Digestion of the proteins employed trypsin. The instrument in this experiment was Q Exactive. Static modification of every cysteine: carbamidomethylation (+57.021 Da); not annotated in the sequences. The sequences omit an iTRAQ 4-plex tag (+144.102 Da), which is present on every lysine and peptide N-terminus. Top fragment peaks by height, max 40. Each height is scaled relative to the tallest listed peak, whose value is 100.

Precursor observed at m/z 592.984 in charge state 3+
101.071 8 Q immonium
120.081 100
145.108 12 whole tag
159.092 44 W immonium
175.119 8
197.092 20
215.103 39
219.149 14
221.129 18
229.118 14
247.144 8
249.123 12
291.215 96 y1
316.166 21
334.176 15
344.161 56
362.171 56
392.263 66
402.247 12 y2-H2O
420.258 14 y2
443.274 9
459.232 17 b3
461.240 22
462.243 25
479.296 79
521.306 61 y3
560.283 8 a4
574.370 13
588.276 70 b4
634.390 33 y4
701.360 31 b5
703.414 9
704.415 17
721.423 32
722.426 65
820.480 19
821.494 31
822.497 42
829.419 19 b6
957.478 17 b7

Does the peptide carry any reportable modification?
No reportable modification.

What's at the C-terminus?
Lysine [K].

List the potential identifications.
EANELQQWITEK [0.99]

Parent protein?
Spectrin alpha chain, non-erythrocytic 1 (Sptan1, P16546), residues 1099 to 1110.